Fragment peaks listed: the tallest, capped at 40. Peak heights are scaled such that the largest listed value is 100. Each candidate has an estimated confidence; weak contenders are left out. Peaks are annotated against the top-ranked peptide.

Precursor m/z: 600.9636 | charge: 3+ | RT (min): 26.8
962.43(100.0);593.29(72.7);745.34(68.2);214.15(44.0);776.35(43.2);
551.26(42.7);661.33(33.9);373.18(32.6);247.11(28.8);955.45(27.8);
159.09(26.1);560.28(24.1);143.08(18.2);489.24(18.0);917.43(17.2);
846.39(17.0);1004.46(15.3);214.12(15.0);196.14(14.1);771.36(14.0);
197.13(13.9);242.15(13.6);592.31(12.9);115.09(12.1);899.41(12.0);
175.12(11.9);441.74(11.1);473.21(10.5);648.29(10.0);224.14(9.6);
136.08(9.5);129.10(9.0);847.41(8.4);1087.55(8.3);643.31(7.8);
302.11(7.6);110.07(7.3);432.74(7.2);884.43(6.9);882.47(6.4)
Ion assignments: 175.12 y(1) +R; 648.29 y(6); 745.34 y(7) +P; 373.18 y(7)^2; 846.39 y(8) +T; 917.43 y(9) +A; 1087.55 y(11) +GI; 143.08 b(2) +AA; 214.12 b(3) +A; 643.31 b(8); 771.36 b(10) +AG; 884.43 b(11) +I; 473.21 y(4)-17; 899.41 y(9)-18; 115.09 a(2); 242.15 int. AGI
Peptide call: AAAASAAEAGIATPGTEGER
Estimated probability: 99%
Other possibilities: none
PTMs: none
Elemental formula: C73H121N23O30
Precursor mass error: +2.2 ppm
Share of listed intensity explained: 32%

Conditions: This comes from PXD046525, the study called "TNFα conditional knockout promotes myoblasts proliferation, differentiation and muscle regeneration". This sample is of Mus musculus origin. Sample details: material: primary myoblasts; genotype: floxed control (Tnf flox); time: 2 days differentiation; extract: cytoplasmic protein fraction. Digestion of the proteins employed trypsin. The measurements used Orbitrap Exploris 480 as the mass spectrometer and HCD for fragmentation.